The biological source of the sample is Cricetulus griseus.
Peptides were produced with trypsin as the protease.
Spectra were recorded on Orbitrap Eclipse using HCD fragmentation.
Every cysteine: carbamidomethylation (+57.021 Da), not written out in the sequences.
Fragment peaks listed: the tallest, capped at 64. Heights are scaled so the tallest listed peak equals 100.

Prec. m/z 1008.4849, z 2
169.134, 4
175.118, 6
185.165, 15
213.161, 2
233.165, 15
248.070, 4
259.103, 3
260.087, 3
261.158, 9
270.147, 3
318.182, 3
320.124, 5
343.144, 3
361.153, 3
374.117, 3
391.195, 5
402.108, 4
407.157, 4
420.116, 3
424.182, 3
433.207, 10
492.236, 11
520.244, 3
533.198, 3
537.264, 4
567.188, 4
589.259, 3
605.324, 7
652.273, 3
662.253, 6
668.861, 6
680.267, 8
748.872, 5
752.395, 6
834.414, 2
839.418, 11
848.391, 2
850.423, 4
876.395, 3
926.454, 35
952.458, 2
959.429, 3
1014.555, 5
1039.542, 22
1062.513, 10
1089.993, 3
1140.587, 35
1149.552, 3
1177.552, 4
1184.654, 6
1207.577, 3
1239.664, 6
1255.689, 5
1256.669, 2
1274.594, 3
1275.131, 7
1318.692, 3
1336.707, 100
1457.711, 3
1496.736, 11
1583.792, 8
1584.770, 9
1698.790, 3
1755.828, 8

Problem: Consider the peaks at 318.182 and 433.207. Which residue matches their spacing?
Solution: Taking the difference yields 115.025, in agreement with aspartate (D), residue mass 115.027.

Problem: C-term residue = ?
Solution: Arginine, i.e. R.

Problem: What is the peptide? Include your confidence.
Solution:
- LFGDSCPVTLSSFLTSER 99%

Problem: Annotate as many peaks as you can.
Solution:
- 175.118: y(1)
- 233.165: a(2)
- 248.070: int. SC
- 260.087: int. GDS
- 261.158: b(2)
- 318.182: b(3)
- 320.124: int. FGD
- 391.195: y(3)
- 407.157: int. FGDS
- 420.116: int. GDSC
- 433.207: b(4)
- 492.236: y(4)
- 520.244: b(5)
- 605.324: y(5)
- 652.273: a(6)
- 662.253: b(6)-H2O
- 668.861: y(12) 2+
- 680.267: b(6)
- 748.872: y(13) 2+
- 752.395: y(6)
- 839.418: y(7)
- 848.391: a(8)
- 876.395: b(8)
- 926.454: y(8)
- 959.429: b(9)-H2O
- 1039.542: y(9)
- 1140.587: y(10)
- 1149.552: a(11)
- 1177.552: b(11)
- 1239.664: y(11)
- 1318.692: y(12)-H2O
- 1336.707: y(12)
- 1496.736: y(13)
- 1583.792: y(14)
- 1698.790: y(15)
- 1755.828: y(16)